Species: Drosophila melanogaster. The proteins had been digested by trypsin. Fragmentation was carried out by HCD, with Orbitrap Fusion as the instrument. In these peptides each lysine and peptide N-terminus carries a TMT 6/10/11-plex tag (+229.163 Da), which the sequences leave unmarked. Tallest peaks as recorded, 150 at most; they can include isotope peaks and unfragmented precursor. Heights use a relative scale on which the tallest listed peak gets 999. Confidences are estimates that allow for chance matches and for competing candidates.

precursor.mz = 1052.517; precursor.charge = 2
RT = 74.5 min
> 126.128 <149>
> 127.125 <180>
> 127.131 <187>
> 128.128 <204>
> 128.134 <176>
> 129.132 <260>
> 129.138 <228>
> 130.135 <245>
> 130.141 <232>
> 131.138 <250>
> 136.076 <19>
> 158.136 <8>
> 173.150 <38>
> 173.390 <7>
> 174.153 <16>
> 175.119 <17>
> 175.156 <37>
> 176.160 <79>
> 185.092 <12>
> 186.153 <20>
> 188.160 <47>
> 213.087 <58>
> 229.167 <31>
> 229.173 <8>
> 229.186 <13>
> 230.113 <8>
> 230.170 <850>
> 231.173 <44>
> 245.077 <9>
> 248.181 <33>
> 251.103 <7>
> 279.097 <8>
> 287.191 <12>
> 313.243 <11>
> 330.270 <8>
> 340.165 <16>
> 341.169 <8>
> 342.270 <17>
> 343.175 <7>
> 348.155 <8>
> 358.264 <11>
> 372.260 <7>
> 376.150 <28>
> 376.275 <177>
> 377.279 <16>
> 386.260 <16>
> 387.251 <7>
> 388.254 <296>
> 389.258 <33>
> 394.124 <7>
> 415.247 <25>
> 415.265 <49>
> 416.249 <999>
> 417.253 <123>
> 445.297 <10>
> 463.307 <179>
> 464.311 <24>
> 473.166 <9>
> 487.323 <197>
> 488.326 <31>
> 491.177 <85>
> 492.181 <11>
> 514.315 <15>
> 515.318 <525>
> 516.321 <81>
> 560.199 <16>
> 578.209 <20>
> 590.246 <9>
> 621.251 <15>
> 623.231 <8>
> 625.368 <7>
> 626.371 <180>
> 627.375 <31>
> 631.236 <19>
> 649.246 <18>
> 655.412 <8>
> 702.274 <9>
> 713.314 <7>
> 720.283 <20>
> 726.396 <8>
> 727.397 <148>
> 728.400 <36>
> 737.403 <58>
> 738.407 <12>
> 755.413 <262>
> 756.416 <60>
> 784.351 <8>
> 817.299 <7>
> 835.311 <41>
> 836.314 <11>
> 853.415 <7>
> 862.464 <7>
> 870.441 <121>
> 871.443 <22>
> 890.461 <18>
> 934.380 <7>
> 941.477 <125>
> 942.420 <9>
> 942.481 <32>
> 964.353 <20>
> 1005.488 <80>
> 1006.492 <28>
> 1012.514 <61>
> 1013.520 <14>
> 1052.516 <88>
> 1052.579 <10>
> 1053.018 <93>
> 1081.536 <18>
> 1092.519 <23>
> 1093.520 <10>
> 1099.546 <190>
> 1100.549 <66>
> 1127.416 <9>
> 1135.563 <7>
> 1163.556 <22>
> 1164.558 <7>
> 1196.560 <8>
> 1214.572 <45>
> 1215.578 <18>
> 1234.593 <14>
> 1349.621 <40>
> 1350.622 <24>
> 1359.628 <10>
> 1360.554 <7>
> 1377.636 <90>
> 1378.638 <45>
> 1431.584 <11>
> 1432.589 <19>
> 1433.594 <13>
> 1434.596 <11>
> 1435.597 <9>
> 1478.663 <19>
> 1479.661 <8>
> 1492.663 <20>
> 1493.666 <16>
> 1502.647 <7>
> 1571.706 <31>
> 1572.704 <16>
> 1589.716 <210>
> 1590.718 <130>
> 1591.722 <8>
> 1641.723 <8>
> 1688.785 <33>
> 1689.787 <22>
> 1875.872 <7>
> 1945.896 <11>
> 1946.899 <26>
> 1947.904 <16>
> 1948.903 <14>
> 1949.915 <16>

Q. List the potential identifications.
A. WVPDYDSAADEYSK (99%)

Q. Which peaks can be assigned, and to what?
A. tag reporter at 126.128 | tag reporter at 127.125 | tag reporter at 127.131 | tag reporter at 128.128 | tag reporter at 128.134 | tag reporter at 129.132 | tag reporter at 129.138 | tag reporter at 130.135 | tag reporter at 130.141 | tag reporter at 131.138 | immonium Y at 136.076 | int PD-CO at 185.092 | int PD at 213.087 | int SAA at 230.113 | whole tag at 230.170 | whole tag M+1 at 231.173 | int DE at 245.077 | int YS at 251.103 | int DY at 279.097 | y1-H2O at 358.264 | int PDY at 376.150 | y1 at 376.275 | y1 M+1 at 377.279 | a1 at 388.254 | a1 M+1 at 389.258 | int DYD at 394.124 | b1 at 416.249 | b1 M+1 at 417.253 | y2-H2O at 445.297 | y2 at 463.307 | y2 M+1 at 464.311 | a2 at 487.323 | a2 M+1 at 488.326 | int PDYD at 491.177 | int PDYD M+1 at 492.181 | b2 at 515.318 | b2 M+1 at 516.321 | int PDYDS at 578.209 | y3 at 626.371 | y3 M+1 at 627.375 | int PDYDSA at 649.246 | b4 at 727.397 | b4 M+1 at 728.400 | y4-H2O at 737.403 | y4-H2O M+1 at 738.407 | y4 at 755.413 | y4 M+1 at 756.416 | y5-NH3 at 853.415 | a5 at 862.464 | y5 at 870.441 | y5 M+1 at 871.443 | b5 at 890.461 | y6 at 941.477 | y6 M+1 at 942.481 | b6 at 1005.488 | b6 M+1 at 1006.492 | y7 at 1012.514 | y7 M+1 at 1013.520 | precursor++ at 1052.516 | precursor++ M+1 at 1053.018 | y8-H2O at 1081.536 | b7 at 1092.519 | b7 M+1 at 1093.520 | y8 at 1099.546 | y8 M+1 at 1100.549 | a8 at 1135.563 | b8 at 1163.556 | b8 M+1 at 1164.558 | y9-H2O at 1196.560 | y9 at 1214.572 | y9 M+1 at 1215.578 | b9 at 1234.593 | b10 at 1349.621 | b10 M+1 at 1350.622 | y10-H2O at 1359.628 | y10 at 1377.636 | y10 M+1 at 1378.638 | b11 at 1478.663 | b11 M+1 at 1479.661 | y11 at 1492.663 | y11 M+1 at 1493.666 | y12-H2O at 1571.706 | y12-H2O M+1 at 1572.704 | y12 at 1589.716 | y12 M+1 at 1590.718 | y12 M+2 at 1591.722 | b12 at 1641.723 | y13 at 1688.785 | y13 M+1 at 1689.787